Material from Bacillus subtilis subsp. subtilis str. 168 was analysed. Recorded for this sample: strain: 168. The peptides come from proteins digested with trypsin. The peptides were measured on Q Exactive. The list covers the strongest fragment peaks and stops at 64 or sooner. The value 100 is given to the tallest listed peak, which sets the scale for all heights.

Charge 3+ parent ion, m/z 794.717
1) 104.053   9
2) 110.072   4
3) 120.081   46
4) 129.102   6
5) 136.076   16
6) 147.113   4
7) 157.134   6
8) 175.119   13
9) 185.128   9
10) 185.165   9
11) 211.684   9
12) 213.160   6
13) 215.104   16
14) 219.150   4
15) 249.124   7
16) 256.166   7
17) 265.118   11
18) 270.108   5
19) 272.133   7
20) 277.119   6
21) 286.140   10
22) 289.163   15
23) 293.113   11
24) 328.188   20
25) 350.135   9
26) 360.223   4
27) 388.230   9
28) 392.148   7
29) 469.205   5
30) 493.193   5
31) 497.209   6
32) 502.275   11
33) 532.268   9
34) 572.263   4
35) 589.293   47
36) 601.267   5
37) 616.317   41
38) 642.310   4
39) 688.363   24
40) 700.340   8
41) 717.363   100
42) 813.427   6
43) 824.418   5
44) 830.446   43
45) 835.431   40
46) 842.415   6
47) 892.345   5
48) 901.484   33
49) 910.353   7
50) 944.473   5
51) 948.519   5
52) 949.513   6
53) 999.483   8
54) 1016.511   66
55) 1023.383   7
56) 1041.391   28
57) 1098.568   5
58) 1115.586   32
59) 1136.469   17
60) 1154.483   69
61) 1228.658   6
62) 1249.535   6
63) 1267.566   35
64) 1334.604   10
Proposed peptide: YEGFGPN(deam)GSMIIVDALTNNVNR
Est. probability: 90%
Intensity explained: 75% | Bonds covered: 15 of 21 | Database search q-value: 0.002 | Protein's organism: Bacillus subtilis | Order not shown by the fragments: Y1-E2, F4-S9
Peak assignments:
| m/z | ion |
|---|---|
| 175.12 | y(1) +R |
| 289.16 | y(2) +N |
| 388.23 | y(3) +V |
| 502.28 | y(4) +N |
| 616.32 | y(5) +N |
| 717.36 | y(6) +T |
| 830.45 | y(7) +L |
| 901.48 | y(8) +A |
| 1016.51 | y(9) +D |
| 1115.59 | y(10) +V |
| 1228.66 | y(11) +I |
| 293.11 | b(2) +YE |
| 350.14 | b(3) +G |
| 910.35 | b(9) |
| 1041.39 | b(10) +M |
| 1154.48 | b(11) +I |
| 1267.57 | b(12) +I |
| 272.13 | y(2)-NH3 |
| 700.34 | y(6)-NH3 |
| 813.43 | y(7)-NH3 |
| 999.48 | y(9)-NH3 |
| 892.35 | b(9)-H2O |
| 1023.38 | b(10)-H2O |
| 1136.47 | b(11)-H2O |
| 265.12 | a(2) |
| 157.13 | int(AL-CO) |
| 185.13 | int(AL) |
| 185.17 | int(IV-CO) |
| 213.16 | int(IV) |
| 215.10 | int(VD) |
| 270.11 | int(GPN(deam)) |
| 286.14 | int(VDA) |
| 328.19 | int(IVD) |
| 601.27 | int(PN(deam)GSMI) |
| 104.05 | Imm-M |
| 120.08 | Imm-F |
| 136.08 | Imm-Y |